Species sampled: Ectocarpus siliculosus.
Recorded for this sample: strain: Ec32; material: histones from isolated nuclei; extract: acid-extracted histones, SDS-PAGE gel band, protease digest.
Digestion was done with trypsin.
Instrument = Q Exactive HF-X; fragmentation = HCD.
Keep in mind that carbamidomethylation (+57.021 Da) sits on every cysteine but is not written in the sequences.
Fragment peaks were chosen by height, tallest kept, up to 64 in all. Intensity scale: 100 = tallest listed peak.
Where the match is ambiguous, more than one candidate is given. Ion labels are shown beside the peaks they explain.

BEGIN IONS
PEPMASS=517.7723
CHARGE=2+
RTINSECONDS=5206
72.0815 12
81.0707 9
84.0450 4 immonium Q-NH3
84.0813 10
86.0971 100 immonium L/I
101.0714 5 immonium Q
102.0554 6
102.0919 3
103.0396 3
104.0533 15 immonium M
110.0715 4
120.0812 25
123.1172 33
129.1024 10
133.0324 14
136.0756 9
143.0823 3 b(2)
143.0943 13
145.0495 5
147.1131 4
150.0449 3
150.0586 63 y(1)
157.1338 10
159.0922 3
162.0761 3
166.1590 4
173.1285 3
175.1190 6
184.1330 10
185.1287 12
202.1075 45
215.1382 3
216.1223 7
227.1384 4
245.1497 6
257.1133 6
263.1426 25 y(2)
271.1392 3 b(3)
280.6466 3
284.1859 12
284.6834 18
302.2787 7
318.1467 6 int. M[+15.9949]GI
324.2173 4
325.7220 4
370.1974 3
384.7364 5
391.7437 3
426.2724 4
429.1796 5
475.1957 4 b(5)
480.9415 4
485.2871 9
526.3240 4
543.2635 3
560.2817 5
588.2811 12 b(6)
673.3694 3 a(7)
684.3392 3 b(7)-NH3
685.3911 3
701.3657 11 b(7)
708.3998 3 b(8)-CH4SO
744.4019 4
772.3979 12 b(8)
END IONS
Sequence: AAQM[+15.9949]GILALM
Conf.: 99%
Other candidates: n/a
Formula: C44H79N11O13S2; Error: +0.0 ppm; Matched intensity: 41%; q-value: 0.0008; Measured neutral mass: 1033.530 Da; Order not shown by the fragments: M4-G5